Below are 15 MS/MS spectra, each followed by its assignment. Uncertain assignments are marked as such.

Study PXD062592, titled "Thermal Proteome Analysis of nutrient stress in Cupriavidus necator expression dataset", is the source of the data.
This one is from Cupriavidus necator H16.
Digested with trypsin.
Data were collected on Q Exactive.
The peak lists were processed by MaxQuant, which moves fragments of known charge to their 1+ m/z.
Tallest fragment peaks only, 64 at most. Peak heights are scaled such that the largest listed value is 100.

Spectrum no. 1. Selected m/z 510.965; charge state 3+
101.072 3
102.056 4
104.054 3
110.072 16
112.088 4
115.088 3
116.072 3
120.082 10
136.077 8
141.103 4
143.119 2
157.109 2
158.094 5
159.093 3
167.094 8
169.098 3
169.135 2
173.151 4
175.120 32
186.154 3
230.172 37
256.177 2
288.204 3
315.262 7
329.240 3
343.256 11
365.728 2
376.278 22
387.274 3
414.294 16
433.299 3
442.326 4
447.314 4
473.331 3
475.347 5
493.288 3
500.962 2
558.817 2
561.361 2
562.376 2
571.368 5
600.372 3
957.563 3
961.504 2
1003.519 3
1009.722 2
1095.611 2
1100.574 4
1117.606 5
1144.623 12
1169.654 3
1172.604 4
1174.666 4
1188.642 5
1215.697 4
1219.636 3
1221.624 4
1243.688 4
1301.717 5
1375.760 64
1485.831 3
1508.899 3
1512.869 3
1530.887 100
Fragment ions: 1530.887 [precursor] | 230.172 [cleaved tag] | 175.120 [y1] | 414.294 [b2] | 1144.623 [b9] | 343.256 [b1] | 315.262 [a1] | 158.094 [y1-NH3] | 1188.642 [y11] | 1117.606 [y10] | 1100.574 [y10-NH3] | 112.088 [immonium R-NH3] | 1243.688 [b10] | 1215.697 [a10] | 387.274 [y3] | 288.204 [y2] | 101.072 [immonium Q] | 1003.519 [y9-NH3] | 157.109 [y1-H2O]
Peptide call: (tmt)-LAPPQVSAEVLR with a sodium ion in place of a proton (+21.982 Da); the site is not settled - tentative, 40%

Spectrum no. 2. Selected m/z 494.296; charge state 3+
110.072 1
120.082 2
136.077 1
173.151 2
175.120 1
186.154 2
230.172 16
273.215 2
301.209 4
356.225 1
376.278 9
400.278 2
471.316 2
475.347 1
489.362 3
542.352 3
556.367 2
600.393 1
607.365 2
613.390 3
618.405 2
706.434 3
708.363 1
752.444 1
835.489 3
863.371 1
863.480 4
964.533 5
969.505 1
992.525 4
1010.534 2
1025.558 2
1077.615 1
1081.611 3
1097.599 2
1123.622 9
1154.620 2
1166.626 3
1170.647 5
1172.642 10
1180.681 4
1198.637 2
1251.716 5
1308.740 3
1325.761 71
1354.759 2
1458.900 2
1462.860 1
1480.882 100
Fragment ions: nothing assigned
Peptide call: not identified

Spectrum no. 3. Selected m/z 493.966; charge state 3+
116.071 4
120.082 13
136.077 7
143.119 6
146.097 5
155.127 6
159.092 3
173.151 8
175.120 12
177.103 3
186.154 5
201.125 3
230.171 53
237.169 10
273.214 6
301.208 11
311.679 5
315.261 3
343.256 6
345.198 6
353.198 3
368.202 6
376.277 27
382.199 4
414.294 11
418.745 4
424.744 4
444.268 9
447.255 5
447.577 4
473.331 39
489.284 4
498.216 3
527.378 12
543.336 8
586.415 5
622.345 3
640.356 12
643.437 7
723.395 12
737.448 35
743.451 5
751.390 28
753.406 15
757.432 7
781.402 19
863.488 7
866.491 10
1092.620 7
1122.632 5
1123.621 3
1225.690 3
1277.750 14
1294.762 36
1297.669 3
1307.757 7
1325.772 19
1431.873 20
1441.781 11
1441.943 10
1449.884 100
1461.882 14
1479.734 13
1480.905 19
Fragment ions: 230.171 [cleaved tag] | 473.331 [y2] | 376.277 [y1] | 781.402 [b5] | 753.406 [a5] | 527.378 [b3] | 301.208 [b1] | 414.294 [b2] | 866.491 [y5] | 237.169 [y2(2+)] | 273.214 [a1] | 586.415 [y3] | 424.744 [y5-H2O(2+)]
Peptide call: (tmt)-AILSEILPK(tmt) and a calcium ion in place of two protons (+37.947 Da), position not fixed by the fragments - fairly confident, 90%

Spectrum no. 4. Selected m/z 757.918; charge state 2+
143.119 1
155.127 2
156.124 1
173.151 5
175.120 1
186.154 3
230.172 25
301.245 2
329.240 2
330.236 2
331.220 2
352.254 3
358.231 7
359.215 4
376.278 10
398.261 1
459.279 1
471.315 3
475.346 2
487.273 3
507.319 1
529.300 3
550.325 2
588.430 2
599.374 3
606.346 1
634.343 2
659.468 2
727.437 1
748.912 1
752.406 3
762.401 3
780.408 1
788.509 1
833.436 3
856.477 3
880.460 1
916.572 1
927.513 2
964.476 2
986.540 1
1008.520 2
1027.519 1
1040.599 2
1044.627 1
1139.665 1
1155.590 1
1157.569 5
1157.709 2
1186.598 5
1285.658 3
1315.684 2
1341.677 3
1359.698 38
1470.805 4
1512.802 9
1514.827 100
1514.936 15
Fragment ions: 1514.827 [precursor] | 230.172 [cleaved tag] | 376.278 [y1] | 1186.598 [y9] | 762.401 [b6-H2O] | 301.245 [a1] | 1008.520 [b8] | 329.240 [b1] | 748.912 [precursor-H2O(2+)] | 780.408 [b6] | 507.319 [y2]
Peptide call: (tmt)-VGAATEVEMK(tmt) plus a sodium ion in place of a proton (+21.982 Da), site not determined - tentative, 40%

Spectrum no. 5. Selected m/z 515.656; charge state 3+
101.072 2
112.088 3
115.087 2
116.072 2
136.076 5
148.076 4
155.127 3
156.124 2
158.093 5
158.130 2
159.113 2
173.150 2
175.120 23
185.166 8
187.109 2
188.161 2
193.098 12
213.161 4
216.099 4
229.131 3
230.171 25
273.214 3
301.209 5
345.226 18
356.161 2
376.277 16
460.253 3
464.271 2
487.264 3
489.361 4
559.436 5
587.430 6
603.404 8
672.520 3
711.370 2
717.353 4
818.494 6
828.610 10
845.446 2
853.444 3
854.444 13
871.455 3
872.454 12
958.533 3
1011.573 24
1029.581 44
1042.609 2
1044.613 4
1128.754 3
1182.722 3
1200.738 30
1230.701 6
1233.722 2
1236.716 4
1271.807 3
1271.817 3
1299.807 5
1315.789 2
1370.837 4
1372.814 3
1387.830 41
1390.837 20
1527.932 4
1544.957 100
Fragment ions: 1544.957 [precursor] | 1200.738 [b6] | 230.171 [cleaved tag] | 175.120 [y1] | 345.226 [y3] | 828.610 [b3] | 158.093 [y1-NH3] | 1299.807 [b7] | 1370.837 [b8] | 717.353 [y6] | 1182.722 [b6-H2O] | 112.088 [immonium R-NH3] | 460.253 [y4] | 229.131 [y2-NH3] | 1271.817 [a7] | 101.072 [immonium Q]
Peptide call: K(tmt)LK(tmt)QEDVAR - tentative, 45%; or (tmt)-KLK(tmt)QEDVAR - doubtful, 25%
Positional isomers that this scan does not fully resolve.

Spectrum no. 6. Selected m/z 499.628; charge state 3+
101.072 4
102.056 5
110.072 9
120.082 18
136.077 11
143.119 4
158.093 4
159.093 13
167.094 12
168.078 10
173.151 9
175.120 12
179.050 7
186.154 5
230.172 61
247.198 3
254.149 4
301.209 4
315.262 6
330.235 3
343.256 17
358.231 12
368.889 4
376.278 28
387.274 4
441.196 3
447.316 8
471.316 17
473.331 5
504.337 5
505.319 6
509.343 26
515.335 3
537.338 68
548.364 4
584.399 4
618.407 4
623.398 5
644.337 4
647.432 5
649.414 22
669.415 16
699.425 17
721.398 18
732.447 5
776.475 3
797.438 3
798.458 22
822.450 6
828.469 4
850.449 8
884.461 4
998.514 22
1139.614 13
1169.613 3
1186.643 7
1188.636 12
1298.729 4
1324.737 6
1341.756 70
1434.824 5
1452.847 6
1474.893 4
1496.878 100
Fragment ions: 1496.878 [precursor] | 230.172 [cleaved tag] | 376.278 [y1] | 798.458 [y5] | 471.316 [b2] | 699.425 [b4] | 358.231 [b1] | 447.316 [y2] | 850.449 [b5] | 647.432 [y4] | 548.364 [y3] | 584.399 [b3] | 101.072 [immonium Q] | 330.235 [a1]
Peptide call: (tmt)-QLIDEVTAK(tmt) and a sodium ion in place of a proton (+21.982 Da), position not fixed by the fragments - fairly confident, 90%

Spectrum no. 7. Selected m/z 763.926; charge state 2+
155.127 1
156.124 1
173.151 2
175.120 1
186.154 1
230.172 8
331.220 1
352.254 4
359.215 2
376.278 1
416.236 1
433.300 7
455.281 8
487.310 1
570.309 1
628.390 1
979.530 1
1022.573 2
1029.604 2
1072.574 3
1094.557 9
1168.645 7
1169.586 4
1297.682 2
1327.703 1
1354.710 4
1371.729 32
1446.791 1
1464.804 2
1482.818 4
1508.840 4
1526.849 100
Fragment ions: 1526.849 [precursor] | 1094.557 [b8] | 230.172 [cleaved tag] | 433.300 [y2] | 1168.645 [y9] | 359.215 [b1] | 376.278 [y1] | 416.236 [b2] | 979.530 [b7] | 487.310 [a3] | 331.220 [a1] | 628.390 [b4]
Peptide call: (tmt)-EGVITVEDGK(tmt) with a sodium ion in place of a proton (+21.982 Da); the site is not settled - tentative, 40%

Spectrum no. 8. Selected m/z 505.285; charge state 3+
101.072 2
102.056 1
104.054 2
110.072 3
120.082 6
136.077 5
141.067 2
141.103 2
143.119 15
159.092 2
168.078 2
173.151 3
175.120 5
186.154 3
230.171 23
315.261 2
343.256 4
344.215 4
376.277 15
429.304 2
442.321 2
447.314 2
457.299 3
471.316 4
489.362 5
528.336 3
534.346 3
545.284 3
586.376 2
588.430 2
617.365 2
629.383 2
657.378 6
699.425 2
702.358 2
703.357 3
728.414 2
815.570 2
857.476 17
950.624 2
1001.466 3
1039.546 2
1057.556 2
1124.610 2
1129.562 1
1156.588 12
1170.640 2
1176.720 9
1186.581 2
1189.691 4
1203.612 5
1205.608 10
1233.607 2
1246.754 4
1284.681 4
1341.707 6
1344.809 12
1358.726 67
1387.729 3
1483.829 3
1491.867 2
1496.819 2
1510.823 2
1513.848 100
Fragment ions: nothing assigned
Peptide call: none found

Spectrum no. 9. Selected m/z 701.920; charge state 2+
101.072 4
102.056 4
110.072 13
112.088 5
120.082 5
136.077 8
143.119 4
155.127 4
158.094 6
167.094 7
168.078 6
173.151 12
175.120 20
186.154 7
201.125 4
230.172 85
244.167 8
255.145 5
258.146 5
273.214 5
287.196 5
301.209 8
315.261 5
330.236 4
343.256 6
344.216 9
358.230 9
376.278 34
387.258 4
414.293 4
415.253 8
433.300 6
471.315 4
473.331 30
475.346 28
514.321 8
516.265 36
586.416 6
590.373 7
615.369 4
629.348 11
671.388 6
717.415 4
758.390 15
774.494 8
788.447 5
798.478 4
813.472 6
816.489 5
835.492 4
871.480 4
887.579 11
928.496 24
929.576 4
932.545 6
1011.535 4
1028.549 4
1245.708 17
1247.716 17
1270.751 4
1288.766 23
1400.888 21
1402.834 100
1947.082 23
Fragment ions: 1402.834 [precursor] | 230.172 [cleaved tag] | 516.265 [b3] | 376.278 [y1] | 475.346 [y2] | 928.496 [b7] | 629.348 [b4] | 887.579 [y6] | 774.494 [y5] | 590.373 [y3] | 813.472 [b6] | 287.196 [b1]
Peptide call: (tmt)-GNN(deam)IALDVK(tmt) - leaning, 75%; or (tmt)-GN(deam)NIALDVK(tmt) - doubtful, 20%
Positional isomers that this scan does not fully resolve.

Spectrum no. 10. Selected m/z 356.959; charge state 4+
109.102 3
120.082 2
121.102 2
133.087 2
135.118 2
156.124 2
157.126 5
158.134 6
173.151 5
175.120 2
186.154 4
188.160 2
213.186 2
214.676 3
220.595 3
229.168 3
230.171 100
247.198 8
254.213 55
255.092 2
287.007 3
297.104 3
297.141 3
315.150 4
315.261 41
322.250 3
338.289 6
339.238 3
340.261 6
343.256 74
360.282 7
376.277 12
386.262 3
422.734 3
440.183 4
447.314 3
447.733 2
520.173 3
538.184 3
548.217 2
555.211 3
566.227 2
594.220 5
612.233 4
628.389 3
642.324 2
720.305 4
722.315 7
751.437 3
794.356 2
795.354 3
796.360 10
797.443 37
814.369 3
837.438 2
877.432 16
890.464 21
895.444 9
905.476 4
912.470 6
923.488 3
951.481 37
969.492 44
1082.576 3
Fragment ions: nothing assigned
Peptide call: unassigned

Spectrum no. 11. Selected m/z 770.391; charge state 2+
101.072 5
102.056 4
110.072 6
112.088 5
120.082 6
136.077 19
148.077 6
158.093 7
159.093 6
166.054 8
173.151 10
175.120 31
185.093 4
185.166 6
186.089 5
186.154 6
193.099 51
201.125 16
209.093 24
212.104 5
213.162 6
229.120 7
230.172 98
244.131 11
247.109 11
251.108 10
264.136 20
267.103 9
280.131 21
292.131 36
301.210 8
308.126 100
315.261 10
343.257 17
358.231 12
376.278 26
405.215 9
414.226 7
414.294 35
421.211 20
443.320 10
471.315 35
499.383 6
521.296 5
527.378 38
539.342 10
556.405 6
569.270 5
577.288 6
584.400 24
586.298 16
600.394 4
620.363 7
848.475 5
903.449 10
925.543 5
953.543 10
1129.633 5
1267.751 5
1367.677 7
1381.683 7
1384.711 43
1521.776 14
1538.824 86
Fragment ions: 230.172 [cleaved tag] | 376.278 [y1] | 136.077 [immonium Y] | 358.231 [b1] | 539.342 [y2] | 620.363 [b3] | 521.296 [b2] | 101.072 [immonium Q] | 848.475 [b5]
Peptide call: (tmt)-QYVIDDYK(tmt) with a calcium ion in place of two protons (+37.947 Da); the site is not settled - tentative, 40%

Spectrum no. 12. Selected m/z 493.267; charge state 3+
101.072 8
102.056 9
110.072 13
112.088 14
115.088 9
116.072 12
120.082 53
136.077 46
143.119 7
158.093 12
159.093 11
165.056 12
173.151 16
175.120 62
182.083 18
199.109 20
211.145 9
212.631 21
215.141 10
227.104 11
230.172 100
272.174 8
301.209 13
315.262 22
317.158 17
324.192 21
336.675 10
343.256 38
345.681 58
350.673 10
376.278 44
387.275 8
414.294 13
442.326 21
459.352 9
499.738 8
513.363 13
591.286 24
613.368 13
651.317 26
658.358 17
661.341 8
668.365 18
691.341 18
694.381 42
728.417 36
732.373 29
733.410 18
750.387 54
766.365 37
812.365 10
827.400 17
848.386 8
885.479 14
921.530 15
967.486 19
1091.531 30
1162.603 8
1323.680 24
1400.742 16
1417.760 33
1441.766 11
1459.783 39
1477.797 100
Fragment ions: 1477.797 [precursor] | 230.172 [cleaved tag] | 175.120 [y1] | 343.256 [b1] | 766.365 [b5] | 1091.531 [b8] | 315.262 [a1] | 442.326 [b2] | 112.088 [immonium R-NH3] | 613.368 [y5] | 158.093 [y1-NH3] | 102.056 [immonium E] | 848.386 [y7-NH3] | 387.275 [y3]
Peptide call: (tmt)-IVNGDVPEVLR + a calcium ion in place of two protons (+37.947 Da) (site open) - fairly confident, 90%

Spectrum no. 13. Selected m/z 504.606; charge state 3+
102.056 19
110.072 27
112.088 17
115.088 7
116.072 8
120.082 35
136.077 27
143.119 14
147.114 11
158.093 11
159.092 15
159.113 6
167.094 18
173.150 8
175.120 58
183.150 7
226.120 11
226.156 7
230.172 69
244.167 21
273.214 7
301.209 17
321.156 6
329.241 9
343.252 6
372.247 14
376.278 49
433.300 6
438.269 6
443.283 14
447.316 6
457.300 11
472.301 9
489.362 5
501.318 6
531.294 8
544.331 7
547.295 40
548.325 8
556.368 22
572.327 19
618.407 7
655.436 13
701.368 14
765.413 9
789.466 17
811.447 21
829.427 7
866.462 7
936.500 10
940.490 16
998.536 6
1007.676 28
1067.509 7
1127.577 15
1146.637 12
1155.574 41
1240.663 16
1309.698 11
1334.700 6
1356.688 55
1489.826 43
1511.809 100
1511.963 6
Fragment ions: nothing assigned
Peptide call: no confident match

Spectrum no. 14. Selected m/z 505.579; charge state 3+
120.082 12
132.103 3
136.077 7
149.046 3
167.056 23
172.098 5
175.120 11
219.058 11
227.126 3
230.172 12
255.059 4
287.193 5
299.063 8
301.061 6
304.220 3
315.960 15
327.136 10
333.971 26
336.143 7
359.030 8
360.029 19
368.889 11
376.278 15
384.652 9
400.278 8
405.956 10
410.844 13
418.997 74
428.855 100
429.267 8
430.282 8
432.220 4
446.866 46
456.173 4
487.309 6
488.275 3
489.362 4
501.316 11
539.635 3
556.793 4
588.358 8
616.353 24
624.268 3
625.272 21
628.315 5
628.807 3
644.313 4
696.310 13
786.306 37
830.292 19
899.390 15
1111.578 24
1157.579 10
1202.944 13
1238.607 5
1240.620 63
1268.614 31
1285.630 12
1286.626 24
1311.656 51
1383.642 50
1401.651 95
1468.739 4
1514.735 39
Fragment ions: nothing assigned
Peptide call: unassigned

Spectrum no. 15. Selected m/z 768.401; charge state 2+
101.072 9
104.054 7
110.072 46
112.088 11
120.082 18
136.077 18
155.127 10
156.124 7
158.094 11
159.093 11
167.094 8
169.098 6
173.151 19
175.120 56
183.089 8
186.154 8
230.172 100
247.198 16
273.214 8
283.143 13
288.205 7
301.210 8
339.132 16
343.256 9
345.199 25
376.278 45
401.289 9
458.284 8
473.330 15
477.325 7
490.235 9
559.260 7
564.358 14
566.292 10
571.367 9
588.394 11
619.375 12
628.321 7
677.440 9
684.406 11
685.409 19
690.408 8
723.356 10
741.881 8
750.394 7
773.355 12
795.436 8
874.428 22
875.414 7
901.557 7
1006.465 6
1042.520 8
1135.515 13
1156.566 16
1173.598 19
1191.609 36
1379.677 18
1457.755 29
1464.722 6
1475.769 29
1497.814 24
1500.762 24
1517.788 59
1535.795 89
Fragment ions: 230.172 [cleaved tag] | 1535.795 [precursor] | 175.120 [y1] | 1191.609 [y10] | 345.199 [b1] | 685.409 [b4] | 1173.598 [y10-H2O] | 1135.515 [b8] | 684.406 [y6] | 158.094 [y1-NH3] | 112.088 [immonium R-NH3] | 571.367 [b3] | 401.289 [y3] | 458.284 [b2] | 288.205 [y2] | 1006.465 [b7]
Peptide call: (tmt)-DILNEGPEILR plus a calcium ion in place of two protons (+37.947 Da), site not determined - fairly confident, 90%